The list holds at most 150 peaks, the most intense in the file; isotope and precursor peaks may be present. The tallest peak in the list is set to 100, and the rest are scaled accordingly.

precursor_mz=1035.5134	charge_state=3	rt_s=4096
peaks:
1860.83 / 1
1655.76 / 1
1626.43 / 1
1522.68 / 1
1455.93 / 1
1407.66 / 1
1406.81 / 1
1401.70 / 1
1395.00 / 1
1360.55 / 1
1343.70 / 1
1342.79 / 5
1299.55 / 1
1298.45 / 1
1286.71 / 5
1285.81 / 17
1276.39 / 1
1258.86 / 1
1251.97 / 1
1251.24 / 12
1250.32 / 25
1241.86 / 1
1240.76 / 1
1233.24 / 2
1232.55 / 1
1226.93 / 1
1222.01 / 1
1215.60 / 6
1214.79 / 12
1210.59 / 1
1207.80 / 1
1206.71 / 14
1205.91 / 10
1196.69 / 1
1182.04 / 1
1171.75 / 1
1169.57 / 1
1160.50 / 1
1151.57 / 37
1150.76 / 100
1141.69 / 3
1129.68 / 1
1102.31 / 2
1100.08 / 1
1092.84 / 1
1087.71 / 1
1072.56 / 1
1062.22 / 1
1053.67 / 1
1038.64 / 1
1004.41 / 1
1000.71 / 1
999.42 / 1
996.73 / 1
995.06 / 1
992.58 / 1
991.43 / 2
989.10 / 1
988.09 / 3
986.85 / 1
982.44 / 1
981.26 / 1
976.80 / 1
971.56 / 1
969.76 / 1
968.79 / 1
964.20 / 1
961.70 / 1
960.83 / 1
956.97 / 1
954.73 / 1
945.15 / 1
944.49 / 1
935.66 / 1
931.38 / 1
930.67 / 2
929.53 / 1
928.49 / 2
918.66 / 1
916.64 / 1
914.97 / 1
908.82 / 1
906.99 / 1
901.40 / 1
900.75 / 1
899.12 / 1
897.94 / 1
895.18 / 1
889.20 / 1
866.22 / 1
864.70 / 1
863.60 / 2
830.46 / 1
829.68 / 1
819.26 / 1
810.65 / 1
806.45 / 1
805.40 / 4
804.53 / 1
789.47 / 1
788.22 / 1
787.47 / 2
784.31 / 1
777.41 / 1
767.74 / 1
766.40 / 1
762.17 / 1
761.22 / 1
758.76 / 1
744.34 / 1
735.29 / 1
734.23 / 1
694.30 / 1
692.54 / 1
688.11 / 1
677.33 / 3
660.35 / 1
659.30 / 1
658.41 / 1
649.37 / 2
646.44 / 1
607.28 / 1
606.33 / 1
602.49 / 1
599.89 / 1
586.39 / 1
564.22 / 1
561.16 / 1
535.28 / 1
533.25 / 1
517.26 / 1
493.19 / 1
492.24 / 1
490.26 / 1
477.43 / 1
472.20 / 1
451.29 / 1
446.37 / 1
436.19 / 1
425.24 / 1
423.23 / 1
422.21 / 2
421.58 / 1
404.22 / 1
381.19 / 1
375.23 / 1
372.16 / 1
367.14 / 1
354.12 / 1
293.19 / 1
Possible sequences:
1) YEELAAQPEVDESELETVKDALLQSAAR (0.90)
Mods: none | Elemental formula: C133H214N34O51 | Mass error: -0.4 ppm | Explained intensity: 49% | Protein: DUF7623 domain-containing protein (TCDM_08842, V5BG02) | Protein positions: 70-97 | Species: Trypanosoma cruzi | Observed mass: 3103.518 Da
Explained peaks:
1150.76 → y21^2
1250.32 → y23^2
1285.81 → y24^2
1214.79 → y22^2
1205.91 → y22-H2O^2
805.40 → b7
1141.69 → y21-H2O^2
677.33 → b6
988.09 → y18^2
1102.31 → y20^2
422.21 → b3
806.45 → b7 isotope
423.23 → b3 isotope

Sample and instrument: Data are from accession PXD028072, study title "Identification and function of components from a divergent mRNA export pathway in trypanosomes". The specimen is from Trypanosoma cruzi Dm28c. Experimental condition: strain: Dm28c; genotype: wild type. The peptides come from proteins digested with trypsin. The instrument was LTQ Orbitrap XL ETD. Fragment tolerance: 0.5 m/z.